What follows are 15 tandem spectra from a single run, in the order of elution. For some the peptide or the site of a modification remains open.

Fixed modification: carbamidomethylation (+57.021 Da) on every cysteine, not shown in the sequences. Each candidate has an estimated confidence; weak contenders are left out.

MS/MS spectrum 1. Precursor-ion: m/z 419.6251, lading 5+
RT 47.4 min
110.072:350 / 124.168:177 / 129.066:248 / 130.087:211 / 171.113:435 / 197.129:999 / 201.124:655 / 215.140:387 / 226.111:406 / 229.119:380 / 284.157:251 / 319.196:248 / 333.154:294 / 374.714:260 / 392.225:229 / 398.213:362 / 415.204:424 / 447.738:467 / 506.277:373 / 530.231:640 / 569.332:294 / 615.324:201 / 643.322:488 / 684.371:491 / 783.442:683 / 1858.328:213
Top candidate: EILDSRGNPTVEVDLHTAK, 0.90
Mods: none; Calculated mass: 2093.0753 Da; Precursor neutral mass: 2093.089 Da; Order not shown by the fragments: E1-T10, V11-E12, L15-H16, T17-K19
Interpreted peaks: imm H at 110.072 | y1-NH3 at 130.087 | y2-NH3 at 201.124 | a2 at 215.140 | internal LD at 229.119 | y3 at 319.196 | y7^2 at 392.225 | internal SRGN at 415.204 | y8-H2O^2 at 447.738 | y9^2 at 506.277 | y5 at 569.332 | y6 at 684.371 | y7 at 783.442

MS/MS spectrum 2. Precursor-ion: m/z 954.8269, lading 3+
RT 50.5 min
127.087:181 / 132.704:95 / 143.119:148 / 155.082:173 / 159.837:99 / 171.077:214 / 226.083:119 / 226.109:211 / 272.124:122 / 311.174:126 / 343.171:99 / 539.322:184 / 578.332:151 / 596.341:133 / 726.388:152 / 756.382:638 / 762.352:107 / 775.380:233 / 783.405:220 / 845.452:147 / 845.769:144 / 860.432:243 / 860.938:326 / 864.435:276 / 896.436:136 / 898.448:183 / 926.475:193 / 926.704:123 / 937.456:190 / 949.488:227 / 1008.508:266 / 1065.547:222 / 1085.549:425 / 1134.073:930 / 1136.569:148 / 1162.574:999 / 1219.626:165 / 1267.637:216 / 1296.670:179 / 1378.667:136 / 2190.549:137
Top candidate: GLTGPIGPPGPAGAPGDKGEAGPQGPAGPTGAR, 0.90
Mods: none; Calculated mass: 2861.4420 Da; Precursor neutral mass: 2861.459 Da; Order not shown by the fragments: G1-T3, P5-I6, P9-A14, P15-E20, P23-Q24, P26-R33
Interpreted peaks: internal GP-CO at 127.087 | a2 at 143.119 | internal GP at 155.082 | b4-H2O at 311.174 | b6 at 539.322 | b7-H2O at 578.332 | b7 at 596.341 | y8 at 726.388 | y9 at 783.405 | y19^2 at 860.432 | y19^2 M+1 at 860.938 | y30^3 at 864.435 | y11 at 1008.508 | y12 at 1065.547 | y25^2 at 1085.549 | y26^2 at 1134.073 | y13 at 1136.569 | y27^2 at 1162.574 | y29^2 at 1267.637

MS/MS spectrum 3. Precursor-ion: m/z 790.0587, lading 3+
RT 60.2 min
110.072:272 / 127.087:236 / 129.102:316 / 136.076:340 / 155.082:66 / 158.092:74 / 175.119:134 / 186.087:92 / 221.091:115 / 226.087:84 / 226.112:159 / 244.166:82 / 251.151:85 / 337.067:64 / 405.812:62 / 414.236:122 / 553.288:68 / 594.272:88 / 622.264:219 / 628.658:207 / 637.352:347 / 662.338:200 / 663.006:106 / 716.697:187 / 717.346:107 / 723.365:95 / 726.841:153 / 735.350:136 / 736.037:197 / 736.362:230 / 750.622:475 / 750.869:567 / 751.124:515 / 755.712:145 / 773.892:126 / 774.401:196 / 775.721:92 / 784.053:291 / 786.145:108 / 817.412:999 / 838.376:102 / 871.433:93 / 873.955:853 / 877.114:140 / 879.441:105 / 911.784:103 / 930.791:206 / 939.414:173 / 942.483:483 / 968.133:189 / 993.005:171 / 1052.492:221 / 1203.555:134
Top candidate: YGYTHLSTGDLLRAEVGSGSER, 0.90
Mods: none; Calculated mass: 2367.1455 Da; Precursor neutral mass: 2367.154 Da; Order not shown by the fragments: Y1-G2, G9-D10, L11-E21
Interpreted peaks: imm H at 110.072 | imm Y at 136.076 | y1-NH3 at 158.092 | y1 at 175.119 | b2 at 221.091 | internal HL at 251.151 | a5 at 594.272 | b5 at 622.264 | y12^2 at 637.352 | y19^3 at 662.338 | y20^3 at 716.697 | b6-H2O at 717.346 | y14^2 at 723.365 | b6 at 735.350 | y15^2 at 773.892 | y15^2 M+1 at 774.401 | prec-H2O^3 at 784.053 | y16^2 at 817.412 | y17^2 at 873.955 | y18^2 at 942.483 | y19^2 at 993.005

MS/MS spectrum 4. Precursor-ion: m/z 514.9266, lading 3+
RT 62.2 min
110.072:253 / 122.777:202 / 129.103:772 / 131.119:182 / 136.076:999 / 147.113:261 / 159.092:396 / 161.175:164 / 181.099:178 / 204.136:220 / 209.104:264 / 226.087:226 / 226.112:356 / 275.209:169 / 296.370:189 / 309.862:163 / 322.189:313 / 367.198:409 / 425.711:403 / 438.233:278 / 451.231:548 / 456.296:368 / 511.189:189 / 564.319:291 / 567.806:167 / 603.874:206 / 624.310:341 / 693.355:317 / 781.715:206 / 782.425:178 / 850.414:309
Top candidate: AHLEIEPEWAYGK, 0.99
Mods: none; Calculated mass: 1541.7514 Da; Precursor neutral mass: 1541.758 Da; Order not shown by the fragments: A1-H2, P7-E8
Interpreted peaks: imm H at 110.072 | y1-H2O at 129.103 | imm Y at 136.076 | y1 at 147.113 | imm W at 159.092 | y2 at 204.136 | b2 at 209.104 | b3 at 322.189 | y3 at 367.198 | y7^2 at 425.711 | y4 at 438.233 | b4 at 451.231 | b5 at 564.319 | y5 at 624.310 | b6 at 693.355 | y7 at 850.414

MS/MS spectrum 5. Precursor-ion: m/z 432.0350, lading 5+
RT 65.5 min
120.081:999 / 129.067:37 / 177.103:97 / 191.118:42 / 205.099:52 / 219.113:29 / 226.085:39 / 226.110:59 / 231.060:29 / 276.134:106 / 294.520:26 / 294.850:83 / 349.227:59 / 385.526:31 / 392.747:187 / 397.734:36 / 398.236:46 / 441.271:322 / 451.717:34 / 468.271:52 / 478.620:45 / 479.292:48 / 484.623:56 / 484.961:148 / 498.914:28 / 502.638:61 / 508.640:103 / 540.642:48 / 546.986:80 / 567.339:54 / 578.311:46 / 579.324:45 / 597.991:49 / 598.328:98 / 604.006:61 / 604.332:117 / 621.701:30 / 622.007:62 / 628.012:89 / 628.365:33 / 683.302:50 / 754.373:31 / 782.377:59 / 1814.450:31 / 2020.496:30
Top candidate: AGFAGDDAPRAVFPSIVGRPR, 0.90
Mods: none; Calculated mass: 2155.1287 Da; Precursor neutral mass: 2155.139 Da; Order not shown by the fragments: A1-G2, G5-A8, P9-F13, I16-R21
Interpreted peaks: imm F at 120.081 | b2 at 129.067 | internal GF-CO at 177.103 | internal FA-CO at 191.118 | internal GF at 205.099 | internal FA at 219.113 | b3 at 276.134 | y8^3 at 294.520 | y6^2 at 349.227 | y7^2 at 392.747 | y8^2 at 441.271 | y4-NH3 at 468.271 | y13^3 at 484.623 | y5-NH3 at 567.339 | y17^3 at 604.006

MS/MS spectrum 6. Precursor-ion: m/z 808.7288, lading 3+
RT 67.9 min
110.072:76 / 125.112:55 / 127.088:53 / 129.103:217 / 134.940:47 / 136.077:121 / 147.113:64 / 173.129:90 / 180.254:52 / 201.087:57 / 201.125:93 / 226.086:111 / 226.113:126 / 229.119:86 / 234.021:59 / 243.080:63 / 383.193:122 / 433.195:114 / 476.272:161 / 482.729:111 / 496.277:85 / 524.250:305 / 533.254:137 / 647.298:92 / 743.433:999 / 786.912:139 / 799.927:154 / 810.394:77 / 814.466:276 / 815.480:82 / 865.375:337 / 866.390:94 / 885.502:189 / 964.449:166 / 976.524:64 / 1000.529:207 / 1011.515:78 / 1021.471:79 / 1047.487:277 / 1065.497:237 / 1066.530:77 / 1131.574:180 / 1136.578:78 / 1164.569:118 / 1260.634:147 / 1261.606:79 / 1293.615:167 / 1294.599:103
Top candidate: SFRGASSGDVTVEMDAAPGIDLTK, 0.90
Mods: none; Calculated mass: 2423.1639 Da; Precursor neutral mass: 2423.165 Da; Order not shown by the fragments: S1-D9, P18-I20, D21-T23
Interpreted peaks: y1-H2O at 129.103 | y1 at 147.113 | internal VT-CO at 173.129 | internal VT at 201.125 | internal VE at 229.119 | internal PGID at 383.193 | b9^2 at 433.195 | y4 at 476.272 | b10^2 at 482.729 | internal PGIDL at 496.277 | b11-H2O^2 at 524.250 | b11^2 at 533.254 | b13^2 at 647.298 | y7 at 743.433 | y8 at 814.466 | b9 at 865.375 | y9 at 885.502 | b10 at 964.449 | y10 at 1000.529 | b11-H2O at 1047.487 | b11 at 1065.497 | y11 at 1131.574 | a12 at 1136.578 | b12 at 1164.569 | y12 at 1260.634 | b13 at 1293.615

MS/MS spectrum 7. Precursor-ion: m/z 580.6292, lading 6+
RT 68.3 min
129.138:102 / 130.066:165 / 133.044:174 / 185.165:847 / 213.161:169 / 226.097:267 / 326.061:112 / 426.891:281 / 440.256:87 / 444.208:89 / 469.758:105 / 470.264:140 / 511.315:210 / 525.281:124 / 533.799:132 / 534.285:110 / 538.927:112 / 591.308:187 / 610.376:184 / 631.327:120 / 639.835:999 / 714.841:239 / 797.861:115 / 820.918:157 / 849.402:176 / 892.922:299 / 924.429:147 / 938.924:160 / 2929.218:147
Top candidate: LVSEVDYRHYLHQWTCLPDQNDVVHARK, 0.90
Mods: only the fixed ones; Calculated mass: 3477.7000 Da; Precursor neutral mass: 3477.732 Da; Order not shown by the fragments: L1-V2, S3-Q13, W14-L17, N21-V23, H25-K28
Interpreted peaks: imm C(cam) at 133.044 | a2 at 185.165 | b2 at 213.161 | y11^3 at 426.891 | y8^2 at 469.758 | y4 at 511.315 | y9-NH3^2 at 525.281 | y9^2 at 533.799 | y10^2 at 591.308 | y5 at 610.376 | y11-NH3^2 at 631.327 | y11^2 at 639.835 | b13^2 at 820.918

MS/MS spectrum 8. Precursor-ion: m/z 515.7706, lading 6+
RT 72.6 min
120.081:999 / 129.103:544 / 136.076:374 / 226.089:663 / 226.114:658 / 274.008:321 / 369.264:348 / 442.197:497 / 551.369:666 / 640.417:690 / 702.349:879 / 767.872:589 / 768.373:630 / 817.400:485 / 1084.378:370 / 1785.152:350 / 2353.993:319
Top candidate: RVIISAPSADAPMFVMGVNHEKYDNSLK, 0.60
Precursor neutral mass: 3088.580 Da
Interpreted peaks: imm F at 120.081 | y1-H2O at 129.103 | imm Y at 136.076 | b3 at 369.264 | internal PSADA at 442.197 | b5-H2O at 551.369 | b6 at 640.417 | y12^2 at 702.349 | y13^2 at 767.872 | y13^2 M+1 at 768.373 | y14^2 at 817.400

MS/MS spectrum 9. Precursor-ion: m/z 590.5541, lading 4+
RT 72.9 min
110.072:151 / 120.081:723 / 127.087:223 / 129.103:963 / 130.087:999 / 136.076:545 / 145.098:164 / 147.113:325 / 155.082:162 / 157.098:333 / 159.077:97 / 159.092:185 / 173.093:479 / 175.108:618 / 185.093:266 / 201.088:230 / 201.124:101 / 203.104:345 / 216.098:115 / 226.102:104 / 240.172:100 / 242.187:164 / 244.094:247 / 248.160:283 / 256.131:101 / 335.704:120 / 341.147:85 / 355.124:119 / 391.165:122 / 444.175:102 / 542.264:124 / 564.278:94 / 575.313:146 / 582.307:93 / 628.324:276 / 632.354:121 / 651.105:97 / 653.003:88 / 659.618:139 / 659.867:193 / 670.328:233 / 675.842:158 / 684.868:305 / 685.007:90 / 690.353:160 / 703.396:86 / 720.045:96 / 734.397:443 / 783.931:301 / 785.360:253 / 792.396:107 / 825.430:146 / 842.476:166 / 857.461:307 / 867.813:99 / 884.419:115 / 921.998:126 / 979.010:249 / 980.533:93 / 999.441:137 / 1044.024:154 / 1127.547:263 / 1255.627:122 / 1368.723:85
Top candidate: TTAENEFVVLKKDVDGAYMTK, 0.99
Mods: none; Calculated mass: 2358.1777 Da; Precursor neutral mass: 2358.187 Da; Order not shown by the fragments: A3-E4, G16-A17, Y18-M19
Interpreted peaks: imm F at 120.081 | y1-H2O at 129.103 | y1-NH3 at 130.087 | imm Y at 136.076 | internal TA-CO at 145.098 | y1 at 147.113 | internal TA-H2O at 155.082 | internal TA at 173.093 | a2 at 175.108 | b2-H2O at 185.093 | internal AE at 201.088 | b2 at 203.104 | internal EN-CO at 216.098 | internal LK at 242.187 | internal EN at 244.094 | y2 at 248.160 | b3-H2O at 256.131 | internal NEF at 391.165 | internal AENE at 444.175 | y4 at 542.264 | y10^2 at 564.278 | y11^2 at 628.324 | y17^3 at 653.003 | y6 at 670.328 | y12^2 at 684.868 | y13^2 at 734.397 | y14^2 at 783.931 | y7 at 785.360 | y15^2 at 857.461 | y8 at 884.419 | y16^2 at 921.998 | y17^2 at 979.010 | y9 at 999.441 | y10 at 1127.547 | y11 at 1255.627 | y12 at 1368.723

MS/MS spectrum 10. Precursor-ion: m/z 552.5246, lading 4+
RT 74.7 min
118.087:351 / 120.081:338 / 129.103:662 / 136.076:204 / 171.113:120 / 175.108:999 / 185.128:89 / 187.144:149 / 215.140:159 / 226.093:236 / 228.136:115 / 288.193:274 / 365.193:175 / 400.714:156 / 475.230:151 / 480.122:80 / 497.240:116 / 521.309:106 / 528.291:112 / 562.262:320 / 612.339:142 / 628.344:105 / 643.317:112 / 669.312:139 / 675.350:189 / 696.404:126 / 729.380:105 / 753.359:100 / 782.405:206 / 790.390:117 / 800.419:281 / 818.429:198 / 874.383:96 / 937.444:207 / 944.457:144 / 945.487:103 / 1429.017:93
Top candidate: RGTGGVDTEAVGAVFDISNADR, 0.90
Mods: none; Calculated mass: 2206.0614 Da; Precursor neutral mass: 2206.069 Da; Order not shown by the fragments: R1-V6, T8-A10, V11-V14, N19-R22
Interpreted peaks: imm F at 120.081 | internal AVG at 228.136 | y4 at 475.230 | b6 at 528.291 | y5 at 562.262 | b7 at 643.317 | y6 at 675.350 | y7 at 790.390 | y8 at 937.444 | b10 at 944.457

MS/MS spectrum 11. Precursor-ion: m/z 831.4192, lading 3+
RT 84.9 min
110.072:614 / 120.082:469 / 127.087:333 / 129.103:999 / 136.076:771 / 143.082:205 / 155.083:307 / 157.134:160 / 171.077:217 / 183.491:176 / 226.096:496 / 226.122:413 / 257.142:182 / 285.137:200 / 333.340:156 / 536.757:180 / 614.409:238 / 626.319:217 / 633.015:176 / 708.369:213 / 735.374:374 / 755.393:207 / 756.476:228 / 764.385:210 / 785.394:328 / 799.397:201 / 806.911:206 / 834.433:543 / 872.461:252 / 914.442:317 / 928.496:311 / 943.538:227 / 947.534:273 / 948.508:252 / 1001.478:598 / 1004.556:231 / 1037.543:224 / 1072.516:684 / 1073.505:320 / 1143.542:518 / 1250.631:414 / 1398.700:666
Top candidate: AGYTDKVVIGMDVAASEFYRDGK, 0.90
Mods: none; Calculated mass: 2491.2053 Da; Precursor neutral mass: 2491.236 Da; Order not shown by the fragments: A1-V7, M11-D12, F18-K23
Interpreted peaks: imm F at 120.082 | y1-H2O at 129.103 | imm Y at 136.076 | y9^2 at 536.757 | b7 at 735.374 | y6 at 785.394 | b8 at 834.433 | y7 at 914.442 | b9 at 947.534 | y8 at 1001.478 | b10 at 1004.556 | y9 at 1072.516 | y10 at 1143.542 | b12 at 1250.631

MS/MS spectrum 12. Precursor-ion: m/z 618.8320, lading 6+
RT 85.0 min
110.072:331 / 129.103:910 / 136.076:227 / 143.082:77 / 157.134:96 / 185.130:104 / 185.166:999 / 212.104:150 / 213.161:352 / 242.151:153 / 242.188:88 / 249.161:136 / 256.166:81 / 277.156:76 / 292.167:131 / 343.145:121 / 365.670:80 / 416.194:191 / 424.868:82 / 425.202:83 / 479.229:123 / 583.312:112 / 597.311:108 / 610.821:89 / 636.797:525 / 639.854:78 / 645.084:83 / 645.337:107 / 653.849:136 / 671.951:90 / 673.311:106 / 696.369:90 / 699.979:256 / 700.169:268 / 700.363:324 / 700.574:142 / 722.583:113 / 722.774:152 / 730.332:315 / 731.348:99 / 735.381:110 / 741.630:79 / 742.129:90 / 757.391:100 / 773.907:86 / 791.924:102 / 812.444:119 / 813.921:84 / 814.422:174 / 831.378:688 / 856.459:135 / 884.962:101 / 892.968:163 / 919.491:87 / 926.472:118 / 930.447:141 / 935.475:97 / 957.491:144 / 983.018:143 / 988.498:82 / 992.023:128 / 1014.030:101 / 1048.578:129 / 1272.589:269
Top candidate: VLAAVYKALSDHHIYLEGTLLKPNMVTGGHACTK, 0.90
Mods: only the fixed ones; Calculated mass: 3706.9327 Da; Precursor neutral mass: 3706.948 Da; Order not shown by the fragments: V1-L2, A3-K7, A8-Y15, G18-L20, L21-K22, P23-M25, G29-H30, A31-K34
Interpreted peaks: imm H at 110.072 | y1-H2O at 129.103 | imm Y at 136.076 | internal AA at 143.082 | internal LA-CO at 157.134 | internal LA at 185.130 | a2 at 185.166 | internal PN at 212.104 | b2 at 213.161 | internal AAV at 242.151 | internal LK at 242.188 | internal IY-CO at 249.161 | internal LAA at 256.166 | internal IY at 277.156 | internal YK at 292.167 | internal PNM at 343.145 | y7^2 at 365.670 | y8^2 at 416.194 | y12^3 at 424.868 | y12^3 M+1 at 425.202 | y4 at 479.229 | y12^2 at 636.797 | y6 at 673.311 | y7 at 730.332 | y14^2 at 757.391 | y8 at 831.378 | y17^2 at 892.968 | y9 at 930.447 | y18^2 at 957.491 | y27^3 at 988.498 | y19^2 at 1014.030 | y12 at 1272.589

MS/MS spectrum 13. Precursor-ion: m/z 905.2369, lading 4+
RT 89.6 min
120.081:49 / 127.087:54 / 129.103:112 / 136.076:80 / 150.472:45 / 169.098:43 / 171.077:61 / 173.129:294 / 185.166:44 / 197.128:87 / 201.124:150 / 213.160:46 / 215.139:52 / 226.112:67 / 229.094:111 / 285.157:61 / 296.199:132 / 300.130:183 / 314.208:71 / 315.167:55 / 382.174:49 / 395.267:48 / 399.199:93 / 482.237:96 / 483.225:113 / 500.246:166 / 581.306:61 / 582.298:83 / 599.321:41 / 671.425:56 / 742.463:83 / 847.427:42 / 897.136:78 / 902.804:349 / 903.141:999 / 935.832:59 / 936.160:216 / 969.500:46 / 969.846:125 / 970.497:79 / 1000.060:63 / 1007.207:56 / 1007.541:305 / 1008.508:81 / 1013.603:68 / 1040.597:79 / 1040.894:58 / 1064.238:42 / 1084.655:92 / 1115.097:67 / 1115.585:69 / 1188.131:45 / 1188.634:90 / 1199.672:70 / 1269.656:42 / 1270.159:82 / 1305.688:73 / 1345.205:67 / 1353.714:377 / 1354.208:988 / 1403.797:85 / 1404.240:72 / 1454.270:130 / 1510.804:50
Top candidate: TVNNAVITVPAYFNDSQRQATKDAGTIAGLNVLR, 0.90
Mods: none; Calculated mass: 3616.8962 Da; Precursor neutral mass: 3616.918 Da; Order not shown by the fragments: T1-V2, N4-A5, P10-A11, F13-D15, S16-K22, G25-I27, G29-R34
Interpreted peaks: imm F at 120.081 | imm Y at 136.076 | a2 at 173.129 | b2 at 201.124 | internal NAV at 285.157 | internal VIT-H2O at 296.199 | internal NNA at 300.130 | internal VIT at 314.208 | b3 at 315.167 | internal VNNA at 399.199 | b5-H2O at 482.237 | b5-NH3 at 483.225 | b5 at 500.246 | b6-H2O at 581.306 | b6-NH3 at 582.298 | b6 at 599.321 | y6 at 671.425 | y7 at 742.463 | y25^3 at 902.804 | y25^3 M+1 at 903.141 | y26^3 at 935.832 | y27^3 at 969.500 | y19^2 at 1000.060 | y28^3 at 1007.207 | y10 at 1013.603 | y11 at 1084.655 | y22^2 at 1188.131 | y22^2 M+1 at 1188.634 | y12 at 1199.672 | y23^2 at 1269.656 | y23^2 M+1 at 1270.159 | y25-NH3^2 at 1345.205 | y25^2 at 1353.714 | y25^2 M+1 at 1354.208

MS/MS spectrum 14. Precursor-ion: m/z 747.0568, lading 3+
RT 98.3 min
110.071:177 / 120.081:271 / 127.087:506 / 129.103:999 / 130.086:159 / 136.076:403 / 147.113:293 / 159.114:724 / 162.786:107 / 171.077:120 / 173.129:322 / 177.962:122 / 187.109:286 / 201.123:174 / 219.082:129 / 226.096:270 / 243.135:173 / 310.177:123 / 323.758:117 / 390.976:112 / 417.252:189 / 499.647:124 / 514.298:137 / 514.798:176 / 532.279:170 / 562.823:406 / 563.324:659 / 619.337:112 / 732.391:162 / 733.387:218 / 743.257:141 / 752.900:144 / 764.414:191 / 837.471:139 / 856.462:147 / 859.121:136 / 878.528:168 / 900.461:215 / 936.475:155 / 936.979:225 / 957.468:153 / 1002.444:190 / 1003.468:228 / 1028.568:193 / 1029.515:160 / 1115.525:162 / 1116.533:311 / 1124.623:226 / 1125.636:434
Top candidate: KKDDDDDLGIPPEIWELLK, 0.90
Mods: none; Calculated mass: 2238.1420 Da; Precursor neutral mass: 2238.149 Da; Order not shown by the fragments: D3-G9, P12-L18
Interpreted peaks: b2^2 at 129.103 | y1-NH3 at 130.086 | y1 at 147.113 | y8^2 at 514.298 | y8^2 M+1 at 514.798 | y9^2 at 562.823 | b9 at 1002.444 | b10 at 1115.525

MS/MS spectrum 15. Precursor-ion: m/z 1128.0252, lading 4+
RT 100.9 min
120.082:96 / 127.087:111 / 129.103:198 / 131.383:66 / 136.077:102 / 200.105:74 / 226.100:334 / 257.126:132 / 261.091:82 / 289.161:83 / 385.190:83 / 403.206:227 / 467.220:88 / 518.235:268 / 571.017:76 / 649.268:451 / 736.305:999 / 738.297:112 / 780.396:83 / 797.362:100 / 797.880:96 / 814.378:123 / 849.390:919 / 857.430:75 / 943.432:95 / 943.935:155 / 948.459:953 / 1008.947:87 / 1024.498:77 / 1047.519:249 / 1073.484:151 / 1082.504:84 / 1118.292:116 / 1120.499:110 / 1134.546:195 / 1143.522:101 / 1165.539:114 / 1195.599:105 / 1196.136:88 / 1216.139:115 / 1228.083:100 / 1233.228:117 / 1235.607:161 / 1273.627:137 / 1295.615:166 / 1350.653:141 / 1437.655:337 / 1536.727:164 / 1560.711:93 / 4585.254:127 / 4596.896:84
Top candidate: ADSLNDELEFM(ox)KALYEMELAQMQQQVSDTSVVLSMDNNR, 0.75; alternatively ADSLNDELEFMKALYEM(ox)ELAQMQQQVSDTSVVLSMDNNR, 0.10
Precursor neutral mass: 4508.072 Da
Interpreted peaks, taking the likeliest candidate: imm F at 120.082 | imm Y at 136.077 | internal AQ at 200.105 | internal QQ at 257.126 | internal EM at 261.091 | y2 at 289.161 | y3 at 403.206 | y4 at 518.235 | y5 at 649.268 | y6 at 736.305 | b14^2 at 797.362 | y7 at 849.390 | b16^2 at 943.432 | b16^2 M+1 at 943.935 | y8 at 948.459 | b17^2 at 1008.947 | y9 at 1047.519 | b18^2 at 1073.484 | y10 at 1134.546 | b20^2 at 1165.539 | y11 at 1235.607 | y12 at 1350.653 | y13 at 1437.655 | y14 at 1536.727

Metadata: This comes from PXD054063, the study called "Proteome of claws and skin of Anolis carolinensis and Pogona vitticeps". Organisms in this study: Anolis carolinensis and Pogona vitticeps. The study tests whether genes linked to claws (hair keratin homologs and epidermal differentiation complex genes EDYM1 and EDCCs) are expressed as proteins in lizard claws. Claws or claw-bearing toes and skin of the green anole and bearded dragon were compared by shotgun proteomics. Protease: trypsin. Spectra were acquired by HCD fragmentation; the instrument was Orbitrap Exploris 480.